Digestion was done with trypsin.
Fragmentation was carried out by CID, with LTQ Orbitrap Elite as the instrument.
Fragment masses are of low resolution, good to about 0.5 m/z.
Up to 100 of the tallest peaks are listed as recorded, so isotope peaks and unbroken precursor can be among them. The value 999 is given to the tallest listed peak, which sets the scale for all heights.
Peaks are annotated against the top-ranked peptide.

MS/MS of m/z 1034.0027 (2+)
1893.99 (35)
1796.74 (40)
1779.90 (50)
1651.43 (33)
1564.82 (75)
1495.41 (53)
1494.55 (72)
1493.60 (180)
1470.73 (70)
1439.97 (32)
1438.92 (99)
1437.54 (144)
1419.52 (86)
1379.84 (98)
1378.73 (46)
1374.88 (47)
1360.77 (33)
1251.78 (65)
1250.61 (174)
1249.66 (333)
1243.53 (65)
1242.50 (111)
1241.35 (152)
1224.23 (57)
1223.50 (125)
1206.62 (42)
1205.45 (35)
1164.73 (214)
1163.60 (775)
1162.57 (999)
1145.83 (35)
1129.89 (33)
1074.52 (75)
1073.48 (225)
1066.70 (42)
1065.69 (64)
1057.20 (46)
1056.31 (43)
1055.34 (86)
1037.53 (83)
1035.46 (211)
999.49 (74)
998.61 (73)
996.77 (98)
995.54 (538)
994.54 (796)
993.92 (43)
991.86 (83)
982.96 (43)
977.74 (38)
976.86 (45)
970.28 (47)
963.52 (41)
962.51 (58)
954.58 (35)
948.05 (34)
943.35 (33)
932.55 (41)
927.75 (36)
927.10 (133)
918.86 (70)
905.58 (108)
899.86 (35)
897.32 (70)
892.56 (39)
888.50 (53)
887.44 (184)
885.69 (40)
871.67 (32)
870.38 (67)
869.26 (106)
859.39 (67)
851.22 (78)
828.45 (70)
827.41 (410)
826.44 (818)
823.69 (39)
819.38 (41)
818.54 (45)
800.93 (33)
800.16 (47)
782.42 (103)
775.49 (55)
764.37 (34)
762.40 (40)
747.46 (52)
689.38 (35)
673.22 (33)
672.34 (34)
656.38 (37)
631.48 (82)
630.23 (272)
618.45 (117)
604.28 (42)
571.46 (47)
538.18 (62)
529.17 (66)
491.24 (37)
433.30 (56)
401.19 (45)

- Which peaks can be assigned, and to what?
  {"1162.57": "y11", "826.44": "y7", "994.54": "y9", "1163.60": "y11 iso1", "995.54": "y9 iso1", "827.41": "y7 iso1", "1249.66": "y12", "630.23": "y5", "1073.48": "b12", "887.44": "b10-H2O", "1493.60": "y14", "1250.61": "y12 iso1", "1241.35": "b14", "1437.54": "b16", "927.10": "y19(2+)", "1223.50": "b14-H2O", "1242.50": "b14 iso1", "905.58": "b10", "1055.34": "b12-H2O", "1419.52": "b16-H2O", "1564.82": "y15", "1074.52": "b12 iso1", "1494.55": "y14 iso1", "897.32": "y8", "529.17": "y4", "888.50": "b10-H2O iso1", "747.46": "y14(2+)", "1378.73": "y13", "401.19": "y3", "1056.31": "b12-H2O iso1", "689.38": "b8", "1360.77": "y13-H2O"}

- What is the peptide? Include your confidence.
  TLGGSSADESPAPAPVTQEPR
Posterior probability: 99%

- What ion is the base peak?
  You are looking at y11 at m/z 1162.57, which corresponds to the last 11 residues (PAPAPVTQEPR), charge 1+.

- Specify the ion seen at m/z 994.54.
  The peak at m/z 994.54 is the ion y9, which here means the last 9 residues (PAPVTQEPR), charge 1+.